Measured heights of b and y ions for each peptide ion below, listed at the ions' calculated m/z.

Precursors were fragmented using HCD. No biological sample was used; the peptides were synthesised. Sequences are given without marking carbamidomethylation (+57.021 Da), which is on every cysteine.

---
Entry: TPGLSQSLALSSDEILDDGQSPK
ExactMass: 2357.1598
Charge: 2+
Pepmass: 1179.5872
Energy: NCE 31
mz: [147.113, 199.108, 244.166, 256.129, 331.198, 369.213, 456.245, 459.256, 516.278, 584.304, 631.305, 671.336, 746.332, 752.362, 784.420, 855.457, 859.416, 972.500, 1101.542, 1216.569, 1303.601, 1386.675, 1390.633, 1503.717, 1574.754, 1687.839, 1774.870, 1989.961]
h: [12, 21, 58, 42, 35, 27, 10, 6, 88, 17, 62, 23, 38, 10, 17, 19, 48, 25, 27, 21, 35, 10, 100, 50, 65, 19, 19, 6]
annotation: ["y1", "b2", "y2", "b3", "y3", "b4", "b5", "y4", "y5", "b6", "y6", "b7", "y7", "y14++", "b8", "b9", "y8", "y9", "y10", "y11", "y12", "b14", "y13", "y14", "y15", "y16", "y17", "y19"]

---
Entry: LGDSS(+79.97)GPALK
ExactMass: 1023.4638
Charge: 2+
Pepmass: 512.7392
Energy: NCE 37
mz: [147.113, 171.113, 260.197, 286.140, 331.234, 428.287, 485.308, 652.307, 854.366, 911.387]
h: [100, 78, 37, 24, 5, 35, 78, 7, 8, 40]
annotation: ["y1", "b2", "y2", "b3", "y3", "y4", "y5", "y6", "y8", "y9"]

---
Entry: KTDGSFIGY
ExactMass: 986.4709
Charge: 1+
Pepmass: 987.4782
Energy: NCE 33
mz: [182.081, 345.177, 402.198, 489.230, 636.299, 749.383, 806.404, 859.383]
h: [7, 32, 18, 28, 81, 100, 18, 7]
annotation: ["y1", "b3", "b4", "b5", "b6", "b7", "b8", "y8"]

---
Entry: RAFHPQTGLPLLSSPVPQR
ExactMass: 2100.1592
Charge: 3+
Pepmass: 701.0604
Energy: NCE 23
mz: [369.196, 400.230, 448.230, 504.772, 512.273, 547.322, 553.299, 596.352, 609.841, 666.383, 683.383, 709.899, 753.415, 770.416, 795.454, 851.475, 883.500, 1008.537, 1093.636]
h: [6, 12, 25, 100, 25, 56, 12, 50, 44, 56, 25, 19, 19, 50, 25, 12, 19, 44, 44]
annotation: ["b6++", "y3", "b8++", "b9++", "b4", "y10++", "b10++", "y5", "b11++", "b12++", "y6", "b13++", "b14++", "y7", "y15++", "b16++", "y8", "b9", "y10"]

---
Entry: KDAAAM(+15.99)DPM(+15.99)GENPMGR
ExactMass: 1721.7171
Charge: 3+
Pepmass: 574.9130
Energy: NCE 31
mz: [175.119, 230.620, 232.140, 244.129, 302.642, 315.166, 360.155, 363.181, 386.203, 408.681, 457.241, 460.234, 502.718, 574.277, 604.276, 703.319, 719.303, 760.341, 816.356, 907.376, 963.391, 1004.429]
h: [8, 10, 12, 9, 7, 9, 12, 3, 11, 20, 22, 51, 64, 71, 9, 11, 100, 56, 9, 19, 7, 10]
annotation: ["y1", "y4++", "y2", "b2", "b6++", "b3", "b7++", "y3", "b4", "b8++", "b5", "y4", "y9++", "y5", "b6", "y6", "b7", "y7", "b8", "y8", "b9", "y9"]

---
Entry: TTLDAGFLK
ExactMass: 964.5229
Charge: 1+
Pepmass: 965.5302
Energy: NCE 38
mz: [147.113, 203.103, 260.197, 407.265, 431.214, 464.287, 502.251, 535.324, 559.272, 650.351, 763.435]
h: [84, 86, 100, 43, 39, 61, 5, 56, 13, 20, 10]
annotation: ["y1", "b2", "y2", "y3", "b4", "y4", "b5", "y5", "b6", "y6", "y7"]

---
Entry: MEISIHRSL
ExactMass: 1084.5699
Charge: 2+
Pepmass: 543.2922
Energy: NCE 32
mz: [110.071, 132.102, 256.651, 261.090, 313.193, 356.709, 374.174, 375.235, 413.251, 434.229, 461.206, 477.772, 512.294, 625.378, 712.410, 825.494, 954.537]
h: [5, 6, 3, 75, 4, 17, 6, 17, 18, 3, 5, 8, 44, 23, 100, 59, 24]
annotation: ["imm(H)", "y1", "y4++", "b2", "y5++", "y6++", "b3", "y3", "y7++", "b7++", "b4", "y8++", "y4", "y5", "y6", "y7", "y8"]

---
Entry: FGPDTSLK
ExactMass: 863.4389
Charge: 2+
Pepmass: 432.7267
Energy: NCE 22
mz: [147.113, 205.097, 330.682, 347.229, 359.193, 417.177, 448.277, 563.304, 660.356, 717.378]
h: [3, 25, 100, 1, 8, 2, 5, 4, 37, 35]
annotation: ["y1", "b2", "y6++", "y3", "y7++", "b4", "y4", "y5", "y6", "y7"]

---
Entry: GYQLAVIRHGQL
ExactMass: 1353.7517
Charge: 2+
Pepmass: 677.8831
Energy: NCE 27
mz: [221.092, 260.160, 349.151, 447.269, 454.241, 462.235, 503.811, 533.272, 548.307, 567.841, 610.342, 612.336, 632.340, 649.372, 723.426, 745.424, 822.494, 893.532, 901.525, 1006.616, 1038.584]
h: [18, 7, 73, 6, 20, 29, 10, 18, 9, 27, 35, 42, 19, 9, 50, 10, 57, 100, 20, 51, 10]
annotation: ["b2", "y2", "b3", "y8++", "y4", "b4", "y9++", "b5", "b10++", "y10++", "y5", "b11++", "b6", "y11++", "y6", "b7", "y7", "y8", "b8", "y9", "b9"]

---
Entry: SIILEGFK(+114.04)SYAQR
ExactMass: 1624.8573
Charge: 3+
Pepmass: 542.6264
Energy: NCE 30
mz: [175.119, 201.123, 303.178, 314.207, 374.215, 433.728, 507.262, 535.773, 537.278, 600.294, 624.310, 656.836, 713.378, 760.424, 866.448, 1013.516, 1070.538, 1199.580]
h: [18, 73, 13, 19, 34, 30, 18, 42, 38, 45, 100, 73, 68, 3, 39, 10, 55, 31]
annotation: ["y1", "b2", "y2", "b3", "y3", "y6++", "y7++", "y8++", "y4", "y9++", "y5", "y10++", "y11++", "b7", "y6", "y7", "y8", "y9"]